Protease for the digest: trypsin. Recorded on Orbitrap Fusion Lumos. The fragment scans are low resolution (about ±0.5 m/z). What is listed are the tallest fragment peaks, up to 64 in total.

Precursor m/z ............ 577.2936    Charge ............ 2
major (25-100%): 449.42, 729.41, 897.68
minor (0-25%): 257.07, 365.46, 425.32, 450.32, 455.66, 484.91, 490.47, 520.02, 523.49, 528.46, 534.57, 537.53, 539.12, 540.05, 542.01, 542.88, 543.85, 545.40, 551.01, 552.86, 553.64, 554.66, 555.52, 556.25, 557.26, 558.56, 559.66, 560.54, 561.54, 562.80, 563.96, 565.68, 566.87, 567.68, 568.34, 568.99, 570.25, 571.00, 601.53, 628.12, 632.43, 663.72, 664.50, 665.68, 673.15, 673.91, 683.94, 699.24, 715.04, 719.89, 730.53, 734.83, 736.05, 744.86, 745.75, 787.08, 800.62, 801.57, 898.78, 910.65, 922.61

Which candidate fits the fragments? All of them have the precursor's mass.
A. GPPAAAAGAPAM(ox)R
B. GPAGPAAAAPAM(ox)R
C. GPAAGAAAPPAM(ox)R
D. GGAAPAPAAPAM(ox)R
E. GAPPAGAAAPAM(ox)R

Final answer: D, GGAAPAPAAPAM(ox)R. Matched b and y ion counts: 3 for A, 4 for B, 7 for C, 13 for D and 4 for E.

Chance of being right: 99%
Ion assignments:
257.07: b4
425.32: b6
449.42: y9^2
484.91: y10^2
490.47: y4
561.54: y5
568.34: parent-18^2
632.43: y6
664.50: b9
665.68: b9+i
729.41: y7
730.53: y7+i
800.62: y8
897.68: y9
898.78: y9+i